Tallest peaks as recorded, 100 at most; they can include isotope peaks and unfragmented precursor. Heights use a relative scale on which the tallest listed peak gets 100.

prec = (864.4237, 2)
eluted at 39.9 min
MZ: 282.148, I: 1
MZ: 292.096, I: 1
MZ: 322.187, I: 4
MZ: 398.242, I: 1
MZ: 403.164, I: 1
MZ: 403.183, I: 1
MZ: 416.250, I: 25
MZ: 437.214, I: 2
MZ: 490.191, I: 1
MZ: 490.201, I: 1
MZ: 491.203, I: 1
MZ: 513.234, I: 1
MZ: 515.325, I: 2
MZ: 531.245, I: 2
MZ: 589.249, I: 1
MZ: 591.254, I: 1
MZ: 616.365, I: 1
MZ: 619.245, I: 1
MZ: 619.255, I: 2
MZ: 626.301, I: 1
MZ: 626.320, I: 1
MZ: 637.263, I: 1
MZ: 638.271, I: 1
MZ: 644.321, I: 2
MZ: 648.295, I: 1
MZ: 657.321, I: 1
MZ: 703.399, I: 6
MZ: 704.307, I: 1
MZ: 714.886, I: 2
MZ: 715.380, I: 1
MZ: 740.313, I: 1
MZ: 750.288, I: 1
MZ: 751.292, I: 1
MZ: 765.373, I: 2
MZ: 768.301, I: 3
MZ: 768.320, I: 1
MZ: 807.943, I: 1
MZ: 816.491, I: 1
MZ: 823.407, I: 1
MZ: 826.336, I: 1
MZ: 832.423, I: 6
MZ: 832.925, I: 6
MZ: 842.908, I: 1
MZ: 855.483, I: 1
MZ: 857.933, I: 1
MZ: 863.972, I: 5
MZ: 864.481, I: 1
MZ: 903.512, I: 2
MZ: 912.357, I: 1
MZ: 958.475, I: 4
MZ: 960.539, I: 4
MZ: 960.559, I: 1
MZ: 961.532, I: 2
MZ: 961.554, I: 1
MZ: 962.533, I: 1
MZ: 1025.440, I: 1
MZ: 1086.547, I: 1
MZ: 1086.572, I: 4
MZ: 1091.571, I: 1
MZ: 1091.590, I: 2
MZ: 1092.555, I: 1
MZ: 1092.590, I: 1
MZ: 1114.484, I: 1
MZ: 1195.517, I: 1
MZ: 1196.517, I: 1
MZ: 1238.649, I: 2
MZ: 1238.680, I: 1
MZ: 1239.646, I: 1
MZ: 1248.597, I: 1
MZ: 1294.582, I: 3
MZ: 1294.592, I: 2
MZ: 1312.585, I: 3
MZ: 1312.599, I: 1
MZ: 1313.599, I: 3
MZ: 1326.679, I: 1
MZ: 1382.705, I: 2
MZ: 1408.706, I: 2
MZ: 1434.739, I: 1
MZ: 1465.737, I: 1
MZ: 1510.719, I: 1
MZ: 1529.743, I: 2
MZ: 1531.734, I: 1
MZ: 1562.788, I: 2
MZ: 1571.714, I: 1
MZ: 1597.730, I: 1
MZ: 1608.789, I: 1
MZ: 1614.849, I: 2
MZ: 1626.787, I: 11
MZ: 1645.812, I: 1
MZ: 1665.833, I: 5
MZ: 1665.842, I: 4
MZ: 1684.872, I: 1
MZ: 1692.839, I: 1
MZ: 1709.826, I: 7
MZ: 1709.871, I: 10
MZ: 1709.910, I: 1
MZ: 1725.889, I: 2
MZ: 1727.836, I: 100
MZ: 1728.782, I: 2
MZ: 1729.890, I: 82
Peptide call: TPM[+15.9949]GSFMGSLSTVPATK - 0.99
Mods: oxidation on M3 | Chemical formula: C74H122N18O25S2 | Calculated monoisotopic mass: 1726.8270 Da | Backbone bonds with an ion: 13 of 16 | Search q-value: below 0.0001 | Observed mass: 1726.833 Da
Identified fragments: 292.096 = int M[+15.9949]GS, 398.242 = y4-H2O, 403.164 = b4, 416.250 = y4, 490.201 = b5, 515.325 = y5, 616.365 = y6, 619.255 = b6-H2O, 637.263 = b6, 703.399 = y7, 704.307 = b7-CH4SO, 740.313 = a7, 750.288 = b7-H2O, 751.292 = b7-H2O iso1, 765.373 = y15^2+, 768.301 = b7, 816.491 = y8, 832.423 = precursor-CH4SO^2+, 832.925 = precursor-CH4SO^2+ iso1, 903.512 = y9, 912.357 = b9, 960.539 = y10, 1025.440 = b10, 1091.571 = y11, 1195.517 = b12-H2O, 1196.517 = b12-H2O iso1, 1238.649 = y12, 1239.646 = y12 iso1, 1248.597 = b13-CH4SO, 1294.582 = b13-H2O, 1312.585 = b13, 1313.599 = b13 iso1, 1382.705 = y14, 1465.737 = y15-CH4SO, 1529.743 = y15, 1562.788 = y16-CH4SO, 1608.789 = y16-H2O, 1626.787 = y16, 1727.836 = precursor

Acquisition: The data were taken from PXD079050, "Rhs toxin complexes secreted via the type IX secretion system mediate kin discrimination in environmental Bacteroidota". The sample was obtained from Chryseobacterium nematophagum. Proteins were subjected to digestion with trypsin. MS/MS acquired on timsTOF HT.